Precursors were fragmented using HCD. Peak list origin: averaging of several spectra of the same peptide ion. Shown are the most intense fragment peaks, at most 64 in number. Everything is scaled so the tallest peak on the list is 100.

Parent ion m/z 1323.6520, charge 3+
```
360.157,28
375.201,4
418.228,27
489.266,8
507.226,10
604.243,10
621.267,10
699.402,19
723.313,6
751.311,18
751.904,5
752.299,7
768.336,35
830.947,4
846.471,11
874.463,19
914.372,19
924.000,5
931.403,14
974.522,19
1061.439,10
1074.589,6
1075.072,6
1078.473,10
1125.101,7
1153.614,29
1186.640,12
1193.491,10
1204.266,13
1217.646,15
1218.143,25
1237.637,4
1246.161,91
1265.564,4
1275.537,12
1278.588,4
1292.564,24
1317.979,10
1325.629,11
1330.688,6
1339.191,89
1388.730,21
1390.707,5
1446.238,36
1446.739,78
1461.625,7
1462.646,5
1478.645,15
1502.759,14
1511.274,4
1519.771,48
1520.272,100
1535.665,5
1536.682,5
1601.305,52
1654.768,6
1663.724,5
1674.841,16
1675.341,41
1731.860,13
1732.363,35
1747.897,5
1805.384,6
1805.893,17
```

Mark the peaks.
418.228 is y4+, 489.266 is y5+, 699.402 is y7+, 846.471 is y8+, 1186.640 is y12+, 830.947 is y17++, 874.463 is y18++, 924.000 is y19++, 974.522 is y20++, 1125.101 is y23++, 1153.614 is y24++, 1217.646 is y25++, 1246.161 is y26++, 1339.191 is y27++, 1388.730 is y28++, 1446.238 is y29++, 1519.771 is y30++, 1601.305 is y31++, 1674.841 is y32++, 1731.860 is y33++, 1805.384 is y34++, 360.157 is b3+, 507.226 is b4+, 621.267 is b5+, 768.336 is b6+, 931.403 is b7+, 1078.473 is b8+, 1193.491 is b9+, 1292.564 is b10+, 1478.645 is b11+, 1535.665 is b12+, 1663.724 is b13+, 1237.637 is y26-NH3++, 1330.688 is y27-NH3++, 1511.274 is y30-NH3++, 604.243 is b5-NH3+, 751.311 is b6-NH3+, 914.372 is b7-NH3+, 1061.439 is b8-NH3+, 1275.537 is b10-NH3+, 1461.625 is b11-NH3+, 1317.979 is precursor-NH3+++, 375.201 is int. IFN, 1218.143 is y25++ iso1, 1446.739 is y29++ iso1, 1462.646 is b11-NH3+ iso1, 1520.272 is y30++ iso1, 1536.682 is b12+ iso1, 1675.341 is y32++ iso1, 1732.363 is y33++ iso1, 1805.893 is y34++ iso1

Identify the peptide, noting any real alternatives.
DMIFNFYFDVWGQGTTVTVSSASTKGPSVFPLAPSSK
How sure: almost certain, 99%
Other candidates: none in contention

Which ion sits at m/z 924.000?
The peak at m/z 924.000 is the ion y19++, which here means the last 19 residues (VSSASTKGPSVFPLAPSSK), charge 2+.

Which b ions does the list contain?
b3, b4, b5, b6, b7, b8, b9, b10, b11, b12 and b13.